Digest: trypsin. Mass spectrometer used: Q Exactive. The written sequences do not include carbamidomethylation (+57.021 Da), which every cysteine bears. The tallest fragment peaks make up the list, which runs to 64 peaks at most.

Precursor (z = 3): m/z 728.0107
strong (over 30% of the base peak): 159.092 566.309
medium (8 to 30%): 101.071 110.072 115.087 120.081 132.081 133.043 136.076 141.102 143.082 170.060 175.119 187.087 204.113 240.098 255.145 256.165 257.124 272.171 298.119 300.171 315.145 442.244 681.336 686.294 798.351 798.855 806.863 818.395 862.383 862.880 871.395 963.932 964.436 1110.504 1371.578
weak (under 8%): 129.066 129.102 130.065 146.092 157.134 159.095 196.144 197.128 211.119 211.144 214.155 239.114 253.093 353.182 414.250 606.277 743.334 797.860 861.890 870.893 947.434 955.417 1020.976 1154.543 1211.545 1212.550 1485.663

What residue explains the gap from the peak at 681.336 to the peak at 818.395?
A residue mass of 137.059, that of histidine (H), matches the observed gap of 137.059.

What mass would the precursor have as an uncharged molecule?
Result 2181.010 Da; calc: (m/z − 1.00728) × 3.

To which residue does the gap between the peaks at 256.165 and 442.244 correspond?
The distance between the peaks is 186.079, which fits the residue mass of tryptophan (W), 186.079.

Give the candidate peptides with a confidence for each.
AALWQQICTYEHDFFPR, confident

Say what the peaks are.
159.092 Imm-W | 566.309 y4 | 110.072 Imm-H | 143.082 b2 | 1371.578 y10 | 818.395 y6 | 862.880 y13-NH3++ M+1 | 256.165 b3 | 315.145 int WQ | 115.087 a2 | 272.171 y2 | 862.383 y13-NH3++ | 175.119 y1 | 255.145 y2-NH3 | 120.081 Imm-F | 136.076 Imm-Y | 300.171 int LW | 257.124 int QQ | 686.294 y10++ | 133.043 Imm-C(cam) | 871.395 y13++ M+1 | 1110.504 y8 | 964.436 y14++ M+1 | 798.855 y12-NH3++ M+1 | 442.244 b4 | 101.071 Imm-Q | 681.336 y5 | 806.863 y12++ | 798.351 y12-NH3++ | 963.932 y14++ | 947.434 y7 | 1212.550 y9 M+1 | 253.093 int HD | 1211.545 y9 | 955.417 y14-NH3++ | 870.893 y13++ | 414.250 a4 | 606.277 y9++ | 797.860 y12-H2O++ | 861.890 y13-H2O++

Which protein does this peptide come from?
DNA polymerase III subunit psi (holD, P28632), residues 119 to 135.

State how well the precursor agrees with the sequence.
Theoretical m/z = 728.0107, thus error = 0.0 ppm.

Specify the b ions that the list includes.
b2, b3 and b4.

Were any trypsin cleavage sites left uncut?
Count: 0.